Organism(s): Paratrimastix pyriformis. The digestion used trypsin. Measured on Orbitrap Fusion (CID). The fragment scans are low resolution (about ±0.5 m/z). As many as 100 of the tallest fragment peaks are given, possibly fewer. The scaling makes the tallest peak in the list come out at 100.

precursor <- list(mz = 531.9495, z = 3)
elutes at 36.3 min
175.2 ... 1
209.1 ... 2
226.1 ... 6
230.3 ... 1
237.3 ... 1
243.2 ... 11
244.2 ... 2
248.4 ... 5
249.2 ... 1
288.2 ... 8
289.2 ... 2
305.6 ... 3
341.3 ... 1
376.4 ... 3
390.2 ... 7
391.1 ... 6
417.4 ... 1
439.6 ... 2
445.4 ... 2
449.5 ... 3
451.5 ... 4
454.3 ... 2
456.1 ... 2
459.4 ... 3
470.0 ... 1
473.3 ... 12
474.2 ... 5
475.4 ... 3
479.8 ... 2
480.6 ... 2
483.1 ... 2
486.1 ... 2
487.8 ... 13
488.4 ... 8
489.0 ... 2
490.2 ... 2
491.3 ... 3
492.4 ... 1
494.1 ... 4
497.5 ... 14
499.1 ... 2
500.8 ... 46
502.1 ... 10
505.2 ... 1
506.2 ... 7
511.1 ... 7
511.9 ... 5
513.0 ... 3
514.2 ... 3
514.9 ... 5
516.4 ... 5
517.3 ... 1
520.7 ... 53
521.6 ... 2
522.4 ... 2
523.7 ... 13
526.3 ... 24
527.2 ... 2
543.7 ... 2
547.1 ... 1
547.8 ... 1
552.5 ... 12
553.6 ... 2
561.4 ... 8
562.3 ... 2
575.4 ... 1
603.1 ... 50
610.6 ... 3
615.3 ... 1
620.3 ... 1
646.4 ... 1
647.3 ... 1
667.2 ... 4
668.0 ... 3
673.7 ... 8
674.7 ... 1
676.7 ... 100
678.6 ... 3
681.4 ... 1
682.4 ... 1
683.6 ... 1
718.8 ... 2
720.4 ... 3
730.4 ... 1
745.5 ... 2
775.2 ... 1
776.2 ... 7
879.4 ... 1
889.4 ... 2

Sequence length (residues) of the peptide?
Number of residues: 12.

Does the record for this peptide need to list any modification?
Yes. Modification entry: a TMT 6/10/11-plex tag on K12.

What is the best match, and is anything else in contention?
NQFTEGHVAHPK[TMT6plex]
ID confidence: 0.99
Alternatives: none

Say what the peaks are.
226.1 -> b2-NH3, 243.2 -> b2, 376.4 -> y1, 390.2 -> b3, 459.4 -> y6 2+, 473.3 -> y2, 487.8 -> y7 2+, 491.3 -> b4, 526.3 -> precursor-H2O 3+, 552.5 -> y8 2+ or b10-H2O 2+, 561.4 -> b10 2+, 603.1 -> y9 2+, 676.7 -> y10 2+